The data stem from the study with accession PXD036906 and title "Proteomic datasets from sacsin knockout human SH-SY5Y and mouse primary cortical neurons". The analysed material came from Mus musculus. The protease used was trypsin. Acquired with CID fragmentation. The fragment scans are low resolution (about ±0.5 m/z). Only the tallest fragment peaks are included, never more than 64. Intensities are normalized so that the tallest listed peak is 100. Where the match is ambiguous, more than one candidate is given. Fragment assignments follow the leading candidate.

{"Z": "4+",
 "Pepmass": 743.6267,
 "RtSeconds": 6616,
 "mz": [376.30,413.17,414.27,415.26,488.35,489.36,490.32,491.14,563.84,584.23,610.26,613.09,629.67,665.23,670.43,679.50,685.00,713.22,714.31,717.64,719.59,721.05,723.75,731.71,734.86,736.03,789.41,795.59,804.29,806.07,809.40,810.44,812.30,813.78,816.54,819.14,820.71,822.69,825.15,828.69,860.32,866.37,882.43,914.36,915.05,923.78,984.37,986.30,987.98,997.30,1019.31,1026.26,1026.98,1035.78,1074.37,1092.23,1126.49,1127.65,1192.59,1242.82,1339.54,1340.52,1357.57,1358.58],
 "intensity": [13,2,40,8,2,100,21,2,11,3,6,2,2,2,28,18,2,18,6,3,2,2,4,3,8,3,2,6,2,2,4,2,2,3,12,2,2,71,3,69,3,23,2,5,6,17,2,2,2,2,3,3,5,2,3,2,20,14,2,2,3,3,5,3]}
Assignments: y1+ +K[TMT6plex] 376.30 | y2+ +I 489.36 | y14++ 923.78 | b2+ +[TMT6plex]-AI 414.27 | b7+ 882.43 | b8+ +D 997.30 | b9+ +E 1126.49 | b9++ 563.84 | b2+ isotope 415.26 | y2+ isotope 490.32 | b9+ isotope 1127.65
Hits:
1. [TMT6plex]-AIPPGC[Carbamidomethyl]GDEPEEEDESILDTVIK[TMT6plex] (90%)
Mods: a TMT 6/10/11-plex tag on the N-terminus, carbamidomethylation on C6 and a TMT 6/10/11-plex tag on K23; Monoisotopic mass: 2970.4785 Da; Precursor mass error: -0.3 ppm; Protein match: Complexin-1 (Cplx1, P63040); Residues: 100-122; Observed mass: 2970.478 Da; Order not shown by the fragments: A1-I2, P3-G7, P10-V21